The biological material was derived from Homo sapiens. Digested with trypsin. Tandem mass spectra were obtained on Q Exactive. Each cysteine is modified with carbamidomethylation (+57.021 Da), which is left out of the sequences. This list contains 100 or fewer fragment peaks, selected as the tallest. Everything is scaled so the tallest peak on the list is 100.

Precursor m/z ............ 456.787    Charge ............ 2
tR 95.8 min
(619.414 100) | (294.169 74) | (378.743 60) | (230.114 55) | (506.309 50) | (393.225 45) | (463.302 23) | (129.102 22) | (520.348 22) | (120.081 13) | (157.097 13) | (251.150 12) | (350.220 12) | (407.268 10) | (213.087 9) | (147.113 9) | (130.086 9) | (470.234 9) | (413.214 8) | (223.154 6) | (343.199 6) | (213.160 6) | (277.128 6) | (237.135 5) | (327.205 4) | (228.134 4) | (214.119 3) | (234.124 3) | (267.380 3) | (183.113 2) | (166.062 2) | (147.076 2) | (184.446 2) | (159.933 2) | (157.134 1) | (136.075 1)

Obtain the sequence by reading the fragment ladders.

The neutral mass calculated from the precursor m/z 456.787 and charge 2+ is 911.559 Da.

Stepping through the y ions from the C-terminus, beginning from water plus a proton (19.018):
y1 147.113: +128.095 = K
y3 407.268: +260.155 = a gap (could be F + L/I, in either order)
y4 520.348: +113.080 = L/I
y5 619.414: +99.066 = V
Going from the last y ion to the whole peptide (MH+): 293.15 = a gap (could be H + R, in either order)

b ions read from the N-terminal end; the starting point is a proton (1.007):
b? 157.097: +156.090 = a gap (could be R, or G + V, in either order)
b? 393.225: +236.128 = a gap (could be H + V, in either order)
b? 506.309: +113.084 = L/I
MH+ - H2O - last b ion: 388.25 = a stretch that the mass alone does not identify

Given the precursor mass, the b ion at 157.097 and the y ion at 619.414 break bonds that are 137.06 apart: H

Sequence with mass gaps: <gap 156.090>HVL<gap 260.155>K. I and L are not distinguished.

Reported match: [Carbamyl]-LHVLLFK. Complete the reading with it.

156.090 Da is [Carbamyl]-L, whose residues add up to 156.090.
260.155 Da is LF, whose residues add up to 260.152.
The peptide's calculated mass is 911.559 Da.

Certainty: 0.90
Annotated peaks: imm(F) (120.081); a1 (129.102); y1-NH3 (130.086); y1 (147.113); b1 (157.097); internal VL (213.160); internal HV (237.135); internal HVL (350.220); y6++ (378.743); b3 (393.225); y3 (407.268); internal HVLL (463.302); b4 (506.309); y4 (520.348); y5 (619.414)